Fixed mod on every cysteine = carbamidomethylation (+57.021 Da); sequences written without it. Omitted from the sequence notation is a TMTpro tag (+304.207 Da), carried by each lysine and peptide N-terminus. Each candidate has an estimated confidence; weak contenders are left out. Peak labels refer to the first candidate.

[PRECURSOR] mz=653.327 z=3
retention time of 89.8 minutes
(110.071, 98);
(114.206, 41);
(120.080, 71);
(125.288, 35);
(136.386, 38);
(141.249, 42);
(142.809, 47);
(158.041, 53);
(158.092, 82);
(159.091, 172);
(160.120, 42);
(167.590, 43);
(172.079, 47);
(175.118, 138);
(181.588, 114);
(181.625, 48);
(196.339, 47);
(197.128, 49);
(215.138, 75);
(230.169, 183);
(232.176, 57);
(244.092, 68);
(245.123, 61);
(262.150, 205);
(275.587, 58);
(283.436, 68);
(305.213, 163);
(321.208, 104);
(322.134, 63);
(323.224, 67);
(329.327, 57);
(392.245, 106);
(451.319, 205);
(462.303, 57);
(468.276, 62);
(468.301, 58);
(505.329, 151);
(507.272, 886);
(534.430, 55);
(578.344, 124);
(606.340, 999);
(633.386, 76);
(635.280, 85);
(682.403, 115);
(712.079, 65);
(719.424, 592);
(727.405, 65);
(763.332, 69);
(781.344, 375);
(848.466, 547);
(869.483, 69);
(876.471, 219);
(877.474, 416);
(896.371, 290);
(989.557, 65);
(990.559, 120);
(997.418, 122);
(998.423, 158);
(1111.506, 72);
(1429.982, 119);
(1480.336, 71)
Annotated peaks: y1 (175.118) | y2 (262.150) | y6 (781.344) | y7 (896.371) | y8 (997.418) | b1 (392.245) | b2 (507.272) | b3 (606.340) | b4 (719.424) | b5 (848.466) | y1-NH3 (158.092) | y2-NH3 (245.123) | y5-NH3 (635.280) | y6-H2O (763.332) | a3 (578.344) | internal LT-H2O (197.128) | internal LT (215.138) | internal EN (244.092) | immonium F (120.080) | whole tag (305.213)
ID: SDVLELTDENFESR
Chance of being right: 99%
Bond coverage: 10 of 13
Protein: Protein disulfide-isomerase A3 (Pdia3, P27773)
Protein's organism: Mus musculus
Measured neutral mass: 1956.959 Da
Residues whose order the peaks leave open: E9-E12

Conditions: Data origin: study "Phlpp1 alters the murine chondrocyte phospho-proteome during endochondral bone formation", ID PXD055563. The sample comes from Mus musculus. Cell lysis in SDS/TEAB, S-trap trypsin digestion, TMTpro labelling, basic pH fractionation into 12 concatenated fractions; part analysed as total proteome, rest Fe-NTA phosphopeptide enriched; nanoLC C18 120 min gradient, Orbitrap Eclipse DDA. Proteins were subjected to digestion with trypsin.